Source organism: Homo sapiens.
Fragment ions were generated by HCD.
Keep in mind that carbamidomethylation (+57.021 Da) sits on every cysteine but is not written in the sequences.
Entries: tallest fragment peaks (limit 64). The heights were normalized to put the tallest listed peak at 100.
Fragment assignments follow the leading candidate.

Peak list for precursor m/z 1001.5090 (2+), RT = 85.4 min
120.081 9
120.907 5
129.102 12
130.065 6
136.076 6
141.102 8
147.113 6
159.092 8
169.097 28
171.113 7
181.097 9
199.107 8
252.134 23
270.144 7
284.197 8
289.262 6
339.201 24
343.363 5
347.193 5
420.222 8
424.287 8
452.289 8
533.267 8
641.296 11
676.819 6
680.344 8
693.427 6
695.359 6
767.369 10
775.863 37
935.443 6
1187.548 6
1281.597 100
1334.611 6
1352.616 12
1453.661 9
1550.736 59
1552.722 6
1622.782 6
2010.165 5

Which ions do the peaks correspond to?
  147.113 y1 +K
  347.193 y3 +EA
  533.267 y4 +W
  680.344 y5 +F
  767.369 y6 +S
  1281.597 y11
  641.296 y11^2
  1352.616 y12 +A
  676.819 y12^2
  1453.661 y13 +T
  1550.736 y14 +P
  775.863 y14^2
  171.113 b2 +LG
  284.197 b3 +L
  452.289 b5 +PA
  129.102 y1-H2O
  1334.611 y12-H2O
  141.102 internal PA-CO
  169.097 internal PA
  181.097 internal PT-H2O
  199.107 internal PT
  252.134 internal APT-H2O
  270.144 internal APT
  339.201 internal GLPA
  120.081 imm. F
  159.092 imm. W

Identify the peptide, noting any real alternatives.
LGLPAPTAPSGCLSFWEAK
Confidence in the match: near certain, 99%

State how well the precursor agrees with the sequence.
From the calculated m/z, 1001.5088, an error of +0.2 ppm follows.

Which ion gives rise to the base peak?
That's y11 at m/z 1281.597, in other words the last 11 residues (PSGCLSFWEAK), charge 1+.